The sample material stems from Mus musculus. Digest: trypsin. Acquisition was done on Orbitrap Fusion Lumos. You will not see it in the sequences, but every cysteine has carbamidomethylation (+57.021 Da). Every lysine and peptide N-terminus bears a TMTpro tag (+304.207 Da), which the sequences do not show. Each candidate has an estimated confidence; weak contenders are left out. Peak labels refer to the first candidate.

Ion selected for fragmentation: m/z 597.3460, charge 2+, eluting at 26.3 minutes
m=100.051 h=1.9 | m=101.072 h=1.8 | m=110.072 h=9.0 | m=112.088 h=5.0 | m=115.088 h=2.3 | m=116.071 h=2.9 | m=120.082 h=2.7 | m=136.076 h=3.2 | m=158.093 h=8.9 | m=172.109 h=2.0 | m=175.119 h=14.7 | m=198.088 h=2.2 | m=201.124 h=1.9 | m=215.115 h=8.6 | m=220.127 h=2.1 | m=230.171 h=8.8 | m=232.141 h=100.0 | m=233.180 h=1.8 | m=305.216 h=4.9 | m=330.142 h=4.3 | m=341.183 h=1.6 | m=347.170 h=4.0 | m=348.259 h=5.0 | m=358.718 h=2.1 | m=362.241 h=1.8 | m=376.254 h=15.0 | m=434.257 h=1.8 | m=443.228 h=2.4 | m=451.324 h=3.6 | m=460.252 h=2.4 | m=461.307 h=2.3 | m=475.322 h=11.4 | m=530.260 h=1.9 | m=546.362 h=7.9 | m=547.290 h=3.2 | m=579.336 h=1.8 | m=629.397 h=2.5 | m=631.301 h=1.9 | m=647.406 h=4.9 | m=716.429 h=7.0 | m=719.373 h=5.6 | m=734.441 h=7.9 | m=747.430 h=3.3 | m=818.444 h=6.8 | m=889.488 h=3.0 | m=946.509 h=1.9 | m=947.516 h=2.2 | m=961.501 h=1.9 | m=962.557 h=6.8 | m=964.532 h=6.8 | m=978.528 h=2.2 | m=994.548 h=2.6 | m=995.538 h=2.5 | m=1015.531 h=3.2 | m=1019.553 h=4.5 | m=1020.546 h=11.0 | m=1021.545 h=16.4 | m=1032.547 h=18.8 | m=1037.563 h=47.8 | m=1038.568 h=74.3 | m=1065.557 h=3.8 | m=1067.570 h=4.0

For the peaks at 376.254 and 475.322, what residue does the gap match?
The interval measures 99.068 and matches valine (V), residue mass 99.068.

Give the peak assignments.
  175.119 y1+ +R
  232.141 y2+ +G
  347.170 y3+ +D
  460.252 y4+ +L
  547.290 y5+ +S
  719.373 y7+ +AT
  818.444 y8+ +V
  376.254 b1+ +A
  475.322 b2+ +V
  546.362 b3+ +A
  647.406 b4+ +T
  734.441 b5+ +S
  962.557 b7+ +LD
  158.093 y1-NH3+
  215.115 y2-NH3+
  330.142 y3-NH3+
  443.228 y4-NH3+
  530.260 y5-NH3+
  631.301 y6-NH3+
  629.397 b4-H2O+
  716.429 b5-H2O+
  348.259 a1+
  201.124 internal SL
  112.088 R-NH3 immonium
  305.216 cleaved tag

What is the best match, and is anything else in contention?
AVATSLDGR - secure, 99%

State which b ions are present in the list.
b1, b2, b3, b4, b5 and b7.

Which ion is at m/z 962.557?
Ion b7+ is the peak at m/z 962.557: the first 7 residues (AVATSLD), charge 1+.

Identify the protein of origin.
Serine/threonine-protein kinase WNK2 (Wnk2, Q3UH66), residues 185 to 193.